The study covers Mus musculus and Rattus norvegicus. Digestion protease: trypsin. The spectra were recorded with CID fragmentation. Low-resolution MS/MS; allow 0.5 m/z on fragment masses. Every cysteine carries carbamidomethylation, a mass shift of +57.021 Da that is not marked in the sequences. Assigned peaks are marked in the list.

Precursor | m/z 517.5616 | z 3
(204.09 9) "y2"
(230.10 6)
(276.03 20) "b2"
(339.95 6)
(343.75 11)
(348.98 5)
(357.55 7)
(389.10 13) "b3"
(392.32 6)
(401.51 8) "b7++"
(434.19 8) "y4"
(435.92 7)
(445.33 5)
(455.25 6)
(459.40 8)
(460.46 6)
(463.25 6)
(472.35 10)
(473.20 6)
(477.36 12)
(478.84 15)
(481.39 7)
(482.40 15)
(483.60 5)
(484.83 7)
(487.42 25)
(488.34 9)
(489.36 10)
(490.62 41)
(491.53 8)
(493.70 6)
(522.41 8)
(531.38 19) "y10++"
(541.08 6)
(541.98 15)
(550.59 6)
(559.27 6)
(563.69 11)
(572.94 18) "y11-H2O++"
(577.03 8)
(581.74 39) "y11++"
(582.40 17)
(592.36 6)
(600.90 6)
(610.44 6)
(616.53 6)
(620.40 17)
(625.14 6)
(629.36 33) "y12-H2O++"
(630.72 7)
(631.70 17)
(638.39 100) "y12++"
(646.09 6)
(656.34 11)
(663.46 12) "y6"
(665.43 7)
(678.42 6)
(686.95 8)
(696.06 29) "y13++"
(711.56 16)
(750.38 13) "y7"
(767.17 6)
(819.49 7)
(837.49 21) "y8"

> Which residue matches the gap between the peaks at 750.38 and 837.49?
The interval measures 87.11 and matches serine (S), residue mass 87.03.

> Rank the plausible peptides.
{"CDLTSHSSTQTEGK": 0.99}